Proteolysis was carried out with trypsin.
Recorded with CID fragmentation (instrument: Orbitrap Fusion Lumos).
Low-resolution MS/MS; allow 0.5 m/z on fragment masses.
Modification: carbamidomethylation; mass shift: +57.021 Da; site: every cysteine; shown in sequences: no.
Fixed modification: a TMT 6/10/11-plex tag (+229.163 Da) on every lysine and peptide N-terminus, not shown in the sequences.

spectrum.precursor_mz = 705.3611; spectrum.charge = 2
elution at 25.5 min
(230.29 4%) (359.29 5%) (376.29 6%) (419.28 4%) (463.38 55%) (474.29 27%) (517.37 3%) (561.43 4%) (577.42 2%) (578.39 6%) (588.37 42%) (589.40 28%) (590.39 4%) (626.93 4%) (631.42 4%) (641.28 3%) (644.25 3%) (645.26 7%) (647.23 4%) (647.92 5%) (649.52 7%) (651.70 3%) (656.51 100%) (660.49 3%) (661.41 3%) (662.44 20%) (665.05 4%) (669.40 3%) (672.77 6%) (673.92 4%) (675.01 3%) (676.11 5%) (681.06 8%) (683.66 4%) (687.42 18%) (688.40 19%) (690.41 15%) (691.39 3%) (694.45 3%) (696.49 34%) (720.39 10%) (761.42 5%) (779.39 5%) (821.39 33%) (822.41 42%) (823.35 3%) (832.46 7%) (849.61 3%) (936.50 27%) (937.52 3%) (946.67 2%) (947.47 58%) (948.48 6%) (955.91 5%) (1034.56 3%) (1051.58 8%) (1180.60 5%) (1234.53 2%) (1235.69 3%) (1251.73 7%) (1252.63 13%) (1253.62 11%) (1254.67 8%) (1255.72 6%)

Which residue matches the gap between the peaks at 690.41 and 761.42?
Spacing 71.01 -> alanine (A), residue mass 71.04.

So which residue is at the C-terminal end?
That is lysine (K).

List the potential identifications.
EDSEAADSK (confidence 99%)

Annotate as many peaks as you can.
y1 376.29
y2 463.38
b2 474.29
y3 578.39
y4-H2O 631.42
y4 649.52
a4 662.44
b4 690.41
b4 isotope 691.39
precursor-H2O^2 696.49
y5 720.39
b5 761.42
y6 849.61
y7 936.50
y7 isotope 937.52
b7 947.47
b7 isotope 948.48
y8 1051.58

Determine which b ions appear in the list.
b2, b4, b5 and b7.

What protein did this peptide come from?
Beta/gamma crystallin domain-containing protein 1 (CRYBG1, Q9Y4K1), residues 816 to 824.

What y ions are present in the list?
y1, y2, y3, y4, y5, y6, y7 and y8.

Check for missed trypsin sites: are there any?
None present.